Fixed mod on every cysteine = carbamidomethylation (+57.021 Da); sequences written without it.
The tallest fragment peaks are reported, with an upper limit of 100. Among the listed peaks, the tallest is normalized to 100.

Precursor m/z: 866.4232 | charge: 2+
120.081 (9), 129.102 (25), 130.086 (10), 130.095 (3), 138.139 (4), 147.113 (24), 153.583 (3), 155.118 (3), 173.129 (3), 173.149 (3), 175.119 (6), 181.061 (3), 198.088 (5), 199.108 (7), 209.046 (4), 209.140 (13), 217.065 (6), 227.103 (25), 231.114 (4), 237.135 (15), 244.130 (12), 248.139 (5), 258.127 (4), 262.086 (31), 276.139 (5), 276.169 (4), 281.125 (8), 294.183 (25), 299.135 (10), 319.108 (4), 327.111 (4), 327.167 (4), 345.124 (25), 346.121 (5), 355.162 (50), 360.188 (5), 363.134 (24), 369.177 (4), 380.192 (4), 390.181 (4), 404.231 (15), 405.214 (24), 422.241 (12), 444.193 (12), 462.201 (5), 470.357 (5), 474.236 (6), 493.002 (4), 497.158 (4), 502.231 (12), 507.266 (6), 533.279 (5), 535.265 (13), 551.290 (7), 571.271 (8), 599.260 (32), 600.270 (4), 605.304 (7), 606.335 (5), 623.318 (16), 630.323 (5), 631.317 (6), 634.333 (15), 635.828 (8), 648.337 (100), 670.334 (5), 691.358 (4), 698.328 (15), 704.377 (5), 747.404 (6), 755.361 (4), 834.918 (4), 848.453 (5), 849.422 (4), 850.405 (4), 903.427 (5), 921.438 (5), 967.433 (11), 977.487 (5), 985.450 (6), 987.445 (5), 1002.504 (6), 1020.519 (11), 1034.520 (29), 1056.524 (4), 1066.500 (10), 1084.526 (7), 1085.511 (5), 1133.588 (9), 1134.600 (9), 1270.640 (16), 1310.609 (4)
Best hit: M(ox)NTVHVGETVPEQFK (99%)
Mass error: +1.2 ppm | Share of listed intensity explained: 77% | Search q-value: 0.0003 | Organism: Nitrospira moscoviensis | Observed mass: 1730.832 Da | Residues whose order the peaks leave open: M1-N2
Matched peaks:
  648.337 y5
  355.162 internal PEQ
  599.260 b5
  262.086 b2
  1034.520 y9
  294.183 y2
  129.102 y1-H2O
  345.124 b3-H2O
  227.103 internal PE
  147.113 y1
  363.134 b3
  405.214 y3-NH3
  1270.640 y11
  698.328 b6
  634.333 b6-CH4SO
  237.135 internal VH
  404.231 y3-H2O
  535.265 b5-CH4SO
  209.140 internal VH-CO
  444.193 b4-H2O
  502.231 internal PEQF
  422.241 y3
  967.433 b9-H2O
  1020.519 b10-CH4SO
  130.086 y1-NH3
  1066.500 b10-H2O
  299.135 b3-CH4SO
  120.081 F immonium
  1134.600 y10+i
  1133.588 y10
  635.828 y11²⁺
  571.271 a5
  551.290 y4
  199.108 internal PE-CO
  747.404 y6
  631.317 y5-NH3
  985.450 b9
  848.453 y7
  977.487 y8
  533.279 y4-H2O
  630.323 y5-H2O
  670.334 a6
  198.088 b2-CH4SO
  462.201 b4
  755.361 b7
  1310.609 b12
  276.169 y2-H2O
  691.358 b7-CH4SO
  369.177 b7-H2O²⁺

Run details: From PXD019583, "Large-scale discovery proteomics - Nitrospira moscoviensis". Organism of origin: Nitrospira moscoviensis. Conditions of this sample: strain: M-1; genome: NZ_CP011801.1; material: cells; medium: NOB mineral salts medium with nitrite; setting: membrane bioreactor, steady state; extract: membrane protein fraction (DDM solubilised). Enzyme: trypsin. MS/MS acquired on Q Exactive.